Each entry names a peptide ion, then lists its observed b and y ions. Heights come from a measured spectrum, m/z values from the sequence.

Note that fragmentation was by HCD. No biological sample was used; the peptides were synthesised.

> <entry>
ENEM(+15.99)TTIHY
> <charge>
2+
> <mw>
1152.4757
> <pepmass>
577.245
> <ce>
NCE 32
Product m/z	norm. int.	label
182.081	200	y1+
244.093	90	b2+
319.140	999	y2+
373.135	50	b3+
432.224	160	y3+
486.708	30	b8++
533.272	300	y4+
634.320	390	y5+
781.355	180	y6+
910.398	110	y7+
972.409	20	b8+

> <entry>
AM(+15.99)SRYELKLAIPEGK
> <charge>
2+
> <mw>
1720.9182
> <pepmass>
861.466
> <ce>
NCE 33
Product m/z	norm. int.	label
147.113	20	y1+
204.134	290	y2+
333.177	70	y3+
430.230	999	y4+
498.253	10	b8++
543.314	60	y5+
554.795	50	b9++
590.313	80	b10++
614.351	20	y6+
646.855	20	b11++
727.435	20	y7+
754.319	40	b6+
867.403	60	b7+
995.498	40	b8+
1108.582	30	b9+
1179.619	90	b10+
1292.703	190	b11+

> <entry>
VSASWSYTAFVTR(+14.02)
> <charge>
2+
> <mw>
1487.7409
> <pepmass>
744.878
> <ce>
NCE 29
Product m/z	norm. int.	label
187.108	80	b2+
189.135	40	y1+
258.145	30	b3+
290.182	50	y2+
345.177	80	b4+
389.251	50	y3+
531.256	40	b5+
536.319	130	y4+
572.793	30	y9++
607.356	160	y5+
708.404	360	y6+
871.467	450	y7+
958.499	999	y8+
1144.579	400	y9+
1231.611	260	y10+
1302.648	100	y11+
1389.680	30	y12+

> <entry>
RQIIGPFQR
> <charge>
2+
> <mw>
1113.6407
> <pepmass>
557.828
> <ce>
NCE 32
Product m/z	norm. int.	label
175.119	859	y1+
285.167	130	b2+
398.251	190	b3+
470.772	150	b8++
511.335	450	b4+
568.357	519	b5+
604.320	360	y5+
717.404	460	y6+
812.478	500	b7+
830.488	659	y7+
940.536	539	b8+
958.547	999	y8+

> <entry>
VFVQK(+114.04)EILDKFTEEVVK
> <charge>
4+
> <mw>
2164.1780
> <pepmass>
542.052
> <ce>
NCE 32
Product m/z	norm. int.	label
147.113	390	y1+
173.128	50	y3++
246.181	290	y2+
247.144	999	b2+
345.250	110	y3+
346.213	130	b3+
358.708	20	b5++
423.229	20	b6++
426.229	30	y7++
474.292	200	y4+
490.277	320	y8++
547.790	300	y9++
564.638	100	b13+++
603.335	190	y5+
604.332	769	y10++
607.332	90	y14+++
607.652	110	b14+++
640.354	340	y15+++
640.675	490	b15+++
660.874	460	y11++
689.377	170	y16+++
704.383	500	y6+
725.395	340	y12++
731.409	40	b11++
845.452	170	b6+
846.454	509	b13++
851.451	929	y7+
910.494	310	y14++
910.975	280	b14++
958.536	20	b7+
960.028	60	y15++
979.546	120	y8+
1094.573	190	y9+
1207.657	70	y10+
1320.741	40	y11+
1449.784	20	y12+

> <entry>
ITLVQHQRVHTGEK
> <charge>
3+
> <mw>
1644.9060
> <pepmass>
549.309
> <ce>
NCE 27
Product m/z	norm. int.	label
147.113	37	y1+
215.139	175	b2+
328.223	12	b3+
333.177	12	y3+
434.225	25	y4+
477.759	37	y8++
546.289	87	y9++
571.283	12	y5+
610.318	187	y10++
659.852	337	y11++
716.394	999	y12++
750.408	62	b13++
766.918	762	y13++